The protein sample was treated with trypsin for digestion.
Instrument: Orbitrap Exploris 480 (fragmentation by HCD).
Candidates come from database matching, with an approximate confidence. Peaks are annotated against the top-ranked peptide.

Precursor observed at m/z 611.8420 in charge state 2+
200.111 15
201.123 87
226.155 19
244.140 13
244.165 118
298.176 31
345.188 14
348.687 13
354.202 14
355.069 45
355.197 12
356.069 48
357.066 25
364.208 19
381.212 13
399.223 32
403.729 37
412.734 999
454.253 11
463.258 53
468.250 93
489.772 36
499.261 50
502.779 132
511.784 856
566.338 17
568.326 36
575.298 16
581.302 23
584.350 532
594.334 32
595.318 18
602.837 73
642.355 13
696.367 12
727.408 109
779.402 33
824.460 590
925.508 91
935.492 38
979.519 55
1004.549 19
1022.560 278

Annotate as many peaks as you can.
* 244.17 = y(2)
* 727.41 = y(6)
* 364.21 = y(6)++
* 824.46 = y(7)
* 412.73 = y(7)++
* 925.51 = y(8)
* 463.26 = y(8)++
* 1022.56 = y(9)
* 511.78 = y(9)++
* 568.33 = y(10)++
* 201.12 = b(2)
* 298.18 = b(3)
* 399.22 = b(4)
* 979.52 = b(9)
* 226.16 = y(2)-H2O
* 355.20 = y(3)-H2O
* 403.73 = y(7)-H2O++
* 454.25 = y(8)-H2O++
* 1004.55 = y(9)-H2O
* 502.78 = y(9)-H2O++
* 381.21 = b(4)-H2O
* 602.84 = parent-H2O++
* 581.30 = internal PPTRE

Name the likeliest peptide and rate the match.
#1 SLPTPPTREPK	firm